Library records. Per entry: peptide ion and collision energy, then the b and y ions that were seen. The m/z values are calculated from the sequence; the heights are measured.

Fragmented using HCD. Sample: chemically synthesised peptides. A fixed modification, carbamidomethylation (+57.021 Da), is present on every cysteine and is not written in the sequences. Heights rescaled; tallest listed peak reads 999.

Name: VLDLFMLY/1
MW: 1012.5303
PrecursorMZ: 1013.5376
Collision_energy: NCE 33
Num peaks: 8
182.081 30 y1+
213.160 180 b2+
295.165 110 y2+
328.187 999 b3+
441.271 150 b4+
588.339 120 b5+
719.380 40 b6+
832.464 20 b7+

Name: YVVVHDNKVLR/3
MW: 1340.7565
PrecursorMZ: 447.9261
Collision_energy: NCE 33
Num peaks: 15
175.119 130 y1+
263.139 110 b2+
288.203 60 y2+
362.207 20 b3+
372.722 20 y6++
387.271 90 y3+
441.251 999 y7++
490.785 340 y8++
515.366 50 y4+
540.320 290 y9++
589.854 140 y10++
629.409 210 y5+
744.436 420 y6+
881.495 280 y7+
980.564 70 y8+

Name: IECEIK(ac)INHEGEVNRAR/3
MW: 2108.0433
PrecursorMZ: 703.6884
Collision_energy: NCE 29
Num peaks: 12
175.119 30 y1+
243.134 250 b2+
403.165 120 b3+
532.207 30 b4+
534.271 70 y9++
591.292 240 y10++
647.834 320 y11++
732.887 609 y12++
789.429 500 y13++
853.950 400 y14++
933.966 999 y15++
998.487 410 y16++